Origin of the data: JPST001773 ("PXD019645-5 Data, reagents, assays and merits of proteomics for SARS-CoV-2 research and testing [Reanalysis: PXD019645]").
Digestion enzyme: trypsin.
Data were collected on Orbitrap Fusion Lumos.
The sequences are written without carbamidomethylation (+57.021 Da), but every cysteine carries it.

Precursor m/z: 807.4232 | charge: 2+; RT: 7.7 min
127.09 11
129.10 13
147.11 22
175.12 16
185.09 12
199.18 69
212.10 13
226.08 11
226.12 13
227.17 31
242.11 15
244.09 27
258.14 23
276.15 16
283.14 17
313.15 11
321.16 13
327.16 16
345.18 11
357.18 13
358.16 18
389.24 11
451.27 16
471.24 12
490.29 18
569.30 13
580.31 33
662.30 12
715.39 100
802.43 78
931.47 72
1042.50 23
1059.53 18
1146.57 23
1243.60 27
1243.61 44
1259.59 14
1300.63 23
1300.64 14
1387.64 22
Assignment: LLSGPSQESPQTLEK 0.99
Molecular formula: C69H116N18O26; Calculated mass: 1612.8308 Da; Precursor error: +0.6 ppm; Explained intensity: 67%; Measured neutral mass: 1612.832 Da
Peak assignments: y1 = 147.11, y2 = 276.15, y3 = 389.24, y4 = 490.29, y6 = 715.39, y7 = 802.43, y8 = 931.47, y9 = 1059.53, y10 = 1146.57, y11 = 1243.61, y12 = 1300.64, b2 = 227.17, y1-H2O = 129.10, y2-H2O = 258.14, y9-NH3 = 1042.50, a2 = 199.18, internal PS = 185.09, internal PQ = 226.12, internal SGP = 242.11, internal PSQ = 313.15, internal PQT = 327.16